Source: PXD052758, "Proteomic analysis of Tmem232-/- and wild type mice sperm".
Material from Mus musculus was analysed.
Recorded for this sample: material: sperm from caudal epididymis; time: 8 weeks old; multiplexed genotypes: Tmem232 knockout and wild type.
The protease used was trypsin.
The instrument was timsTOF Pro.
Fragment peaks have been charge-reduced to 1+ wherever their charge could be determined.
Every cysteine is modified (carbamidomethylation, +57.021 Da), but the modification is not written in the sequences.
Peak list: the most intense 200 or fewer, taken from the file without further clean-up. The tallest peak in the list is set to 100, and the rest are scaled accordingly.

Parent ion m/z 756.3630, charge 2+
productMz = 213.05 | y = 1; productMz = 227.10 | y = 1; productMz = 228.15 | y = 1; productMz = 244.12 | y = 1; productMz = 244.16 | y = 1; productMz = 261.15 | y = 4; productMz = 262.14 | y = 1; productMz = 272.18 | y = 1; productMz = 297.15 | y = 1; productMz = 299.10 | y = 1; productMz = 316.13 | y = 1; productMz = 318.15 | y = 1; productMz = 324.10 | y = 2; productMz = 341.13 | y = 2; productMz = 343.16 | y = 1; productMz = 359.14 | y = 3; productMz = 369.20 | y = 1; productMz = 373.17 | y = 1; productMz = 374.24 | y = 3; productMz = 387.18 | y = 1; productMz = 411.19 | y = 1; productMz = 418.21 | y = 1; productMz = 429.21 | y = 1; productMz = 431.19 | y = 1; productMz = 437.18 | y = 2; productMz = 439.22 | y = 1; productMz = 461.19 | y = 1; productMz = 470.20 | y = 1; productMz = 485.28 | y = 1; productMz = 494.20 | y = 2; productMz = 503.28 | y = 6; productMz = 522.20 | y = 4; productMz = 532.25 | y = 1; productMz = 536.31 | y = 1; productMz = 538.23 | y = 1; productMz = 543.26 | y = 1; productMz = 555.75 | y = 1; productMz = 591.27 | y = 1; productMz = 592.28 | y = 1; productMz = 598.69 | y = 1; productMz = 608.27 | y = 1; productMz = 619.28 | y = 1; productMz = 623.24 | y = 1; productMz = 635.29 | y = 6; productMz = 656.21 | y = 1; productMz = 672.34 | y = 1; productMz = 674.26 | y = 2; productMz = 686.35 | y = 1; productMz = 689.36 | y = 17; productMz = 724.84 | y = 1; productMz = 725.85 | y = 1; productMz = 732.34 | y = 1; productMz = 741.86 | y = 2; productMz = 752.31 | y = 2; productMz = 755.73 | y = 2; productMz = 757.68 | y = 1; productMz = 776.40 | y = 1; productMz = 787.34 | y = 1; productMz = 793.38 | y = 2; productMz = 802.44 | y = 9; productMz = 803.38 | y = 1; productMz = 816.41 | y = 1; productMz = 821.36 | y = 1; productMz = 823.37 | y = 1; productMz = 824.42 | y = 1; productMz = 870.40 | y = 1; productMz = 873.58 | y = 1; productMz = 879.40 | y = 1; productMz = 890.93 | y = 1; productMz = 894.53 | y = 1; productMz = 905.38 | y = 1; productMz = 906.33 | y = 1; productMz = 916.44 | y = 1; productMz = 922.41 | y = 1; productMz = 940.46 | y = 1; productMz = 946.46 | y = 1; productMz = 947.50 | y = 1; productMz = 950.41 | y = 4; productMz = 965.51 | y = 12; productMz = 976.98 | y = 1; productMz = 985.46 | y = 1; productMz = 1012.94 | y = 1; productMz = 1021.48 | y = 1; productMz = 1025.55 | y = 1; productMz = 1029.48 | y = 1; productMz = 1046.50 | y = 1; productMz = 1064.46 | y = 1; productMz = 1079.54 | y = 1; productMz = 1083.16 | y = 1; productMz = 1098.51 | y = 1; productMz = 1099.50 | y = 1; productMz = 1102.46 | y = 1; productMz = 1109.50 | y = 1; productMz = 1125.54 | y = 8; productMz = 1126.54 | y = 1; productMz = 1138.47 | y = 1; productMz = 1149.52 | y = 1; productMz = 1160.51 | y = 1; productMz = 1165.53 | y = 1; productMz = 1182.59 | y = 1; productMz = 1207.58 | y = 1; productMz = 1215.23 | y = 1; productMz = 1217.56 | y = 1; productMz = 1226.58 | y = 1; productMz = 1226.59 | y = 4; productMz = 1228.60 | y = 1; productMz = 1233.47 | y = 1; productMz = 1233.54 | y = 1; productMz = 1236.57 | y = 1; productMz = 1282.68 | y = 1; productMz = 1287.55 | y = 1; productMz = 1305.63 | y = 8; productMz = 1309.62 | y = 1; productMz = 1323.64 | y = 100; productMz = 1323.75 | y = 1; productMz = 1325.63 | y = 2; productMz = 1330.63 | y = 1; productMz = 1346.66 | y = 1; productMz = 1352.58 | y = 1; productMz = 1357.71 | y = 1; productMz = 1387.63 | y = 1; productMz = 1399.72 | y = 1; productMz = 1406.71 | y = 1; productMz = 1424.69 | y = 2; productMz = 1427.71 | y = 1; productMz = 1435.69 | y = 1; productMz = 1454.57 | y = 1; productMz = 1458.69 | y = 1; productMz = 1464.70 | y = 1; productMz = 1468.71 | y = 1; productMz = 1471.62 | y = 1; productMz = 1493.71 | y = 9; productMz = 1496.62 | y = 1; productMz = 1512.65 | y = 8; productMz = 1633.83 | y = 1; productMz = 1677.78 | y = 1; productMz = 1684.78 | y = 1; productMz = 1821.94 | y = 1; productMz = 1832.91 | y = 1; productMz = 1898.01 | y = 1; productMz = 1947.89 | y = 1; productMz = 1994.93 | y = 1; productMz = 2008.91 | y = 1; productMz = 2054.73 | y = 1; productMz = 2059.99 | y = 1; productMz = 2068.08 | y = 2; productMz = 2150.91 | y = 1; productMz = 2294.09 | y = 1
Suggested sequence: STPTCYLWELNK (almost certain, 99%)
PTMs: only the fixed ones; From protein: Lysosomal alpha-mannosidase (Man2b1, O09159); Taxon: Mus musculus; Precursor neutral mass: 1510.711 Da; Order not fixed by the main ion series: N11-K12
Marked peaks: 261.15 y2; 374.24 y3; 503.28 y4; 689.36 y5; 802.44 y6; 965.51 y7; 1125.54 y8; 1226.59 y9; 1323.64 y10; 1424.69 y11; 387.18 b4; 823.37 b7; 485.28 y4-H2O; 672.34 y5-NH3; 947.50 y7-H2O; 1305.63 y10-H2O; 1233.54 b10-H2O; 324.10 internal CY; 341.13 internal PTC-H2O; 359.14 internal PTC; 437.18 internal CYL; 538.23 internal TCYL; 592.28 internal YLWE; 635.29 internal PTCYL; 821.36 internal PTCYLW; 1126.54 y8 13C